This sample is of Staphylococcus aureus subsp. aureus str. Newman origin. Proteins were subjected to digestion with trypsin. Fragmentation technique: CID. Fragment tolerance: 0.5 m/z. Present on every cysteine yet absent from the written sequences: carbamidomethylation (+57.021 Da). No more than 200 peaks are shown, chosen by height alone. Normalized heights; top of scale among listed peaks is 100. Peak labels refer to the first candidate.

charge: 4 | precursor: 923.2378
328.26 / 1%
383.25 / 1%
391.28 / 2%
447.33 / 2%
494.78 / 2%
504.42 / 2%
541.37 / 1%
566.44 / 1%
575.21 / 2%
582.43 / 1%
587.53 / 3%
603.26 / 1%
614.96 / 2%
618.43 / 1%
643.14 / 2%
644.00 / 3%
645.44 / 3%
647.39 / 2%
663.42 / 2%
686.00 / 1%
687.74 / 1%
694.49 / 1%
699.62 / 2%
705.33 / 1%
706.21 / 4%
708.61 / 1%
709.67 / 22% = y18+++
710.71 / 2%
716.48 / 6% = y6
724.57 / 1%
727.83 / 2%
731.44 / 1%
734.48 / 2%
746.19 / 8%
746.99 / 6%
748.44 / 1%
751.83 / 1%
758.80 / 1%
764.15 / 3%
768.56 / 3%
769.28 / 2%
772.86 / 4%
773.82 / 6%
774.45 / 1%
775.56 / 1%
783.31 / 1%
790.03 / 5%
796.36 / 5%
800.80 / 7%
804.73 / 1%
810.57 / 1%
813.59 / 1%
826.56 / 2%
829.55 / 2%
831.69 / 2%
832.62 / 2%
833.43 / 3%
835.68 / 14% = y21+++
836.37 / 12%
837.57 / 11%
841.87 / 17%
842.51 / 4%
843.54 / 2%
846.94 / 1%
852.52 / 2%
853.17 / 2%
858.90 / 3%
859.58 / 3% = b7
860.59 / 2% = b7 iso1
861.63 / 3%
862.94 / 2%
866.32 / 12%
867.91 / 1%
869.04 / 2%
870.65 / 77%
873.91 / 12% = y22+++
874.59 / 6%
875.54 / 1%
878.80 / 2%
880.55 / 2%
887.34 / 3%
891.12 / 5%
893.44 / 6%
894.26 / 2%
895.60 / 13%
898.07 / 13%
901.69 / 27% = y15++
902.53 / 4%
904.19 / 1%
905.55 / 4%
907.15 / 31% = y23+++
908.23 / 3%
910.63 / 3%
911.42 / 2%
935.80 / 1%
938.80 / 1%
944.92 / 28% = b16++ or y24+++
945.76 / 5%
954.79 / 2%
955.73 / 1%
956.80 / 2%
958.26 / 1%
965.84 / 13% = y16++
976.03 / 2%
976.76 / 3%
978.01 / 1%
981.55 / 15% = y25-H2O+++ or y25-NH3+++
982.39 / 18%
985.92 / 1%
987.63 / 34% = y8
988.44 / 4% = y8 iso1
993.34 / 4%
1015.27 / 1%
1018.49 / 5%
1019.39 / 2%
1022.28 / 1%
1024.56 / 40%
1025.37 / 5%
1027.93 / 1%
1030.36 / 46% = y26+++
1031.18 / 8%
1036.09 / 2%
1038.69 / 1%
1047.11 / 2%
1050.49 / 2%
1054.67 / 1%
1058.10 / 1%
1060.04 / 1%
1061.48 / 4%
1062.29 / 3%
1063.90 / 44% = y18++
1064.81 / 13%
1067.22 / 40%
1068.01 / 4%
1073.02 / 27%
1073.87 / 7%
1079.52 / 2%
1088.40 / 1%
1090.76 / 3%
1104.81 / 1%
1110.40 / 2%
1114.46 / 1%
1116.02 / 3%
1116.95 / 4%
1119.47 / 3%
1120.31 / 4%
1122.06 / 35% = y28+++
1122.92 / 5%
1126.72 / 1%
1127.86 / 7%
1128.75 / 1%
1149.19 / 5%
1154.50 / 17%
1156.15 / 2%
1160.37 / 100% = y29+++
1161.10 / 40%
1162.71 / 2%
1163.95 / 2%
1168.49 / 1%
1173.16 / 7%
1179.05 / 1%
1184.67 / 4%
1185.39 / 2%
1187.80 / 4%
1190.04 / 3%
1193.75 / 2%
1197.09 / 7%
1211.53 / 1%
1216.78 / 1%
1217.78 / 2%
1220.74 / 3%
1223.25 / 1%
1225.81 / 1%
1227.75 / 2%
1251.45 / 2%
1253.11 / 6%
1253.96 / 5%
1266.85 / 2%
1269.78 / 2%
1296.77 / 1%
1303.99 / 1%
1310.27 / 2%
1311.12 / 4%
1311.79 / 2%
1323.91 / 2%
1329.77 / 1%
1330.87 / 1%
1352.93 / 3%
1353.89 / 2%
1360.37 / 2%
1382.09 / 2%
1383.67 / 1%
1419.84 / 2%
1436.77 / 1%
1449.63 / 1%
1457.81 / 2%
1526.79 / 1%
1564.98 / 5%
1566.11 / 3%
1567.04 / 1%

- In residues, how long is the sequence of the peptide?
  It has 31 residues.

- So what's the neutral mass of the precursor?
  By the relation M = (m/z − 1.00728) × 4, M is 3688.922 Da.

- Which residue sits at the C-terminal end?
  Arginine, R.

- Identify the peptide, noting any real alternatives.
  LVDFQQQIVDHIQPVKQEFIPAERDEALVER
Estimated confidence: firm, 99%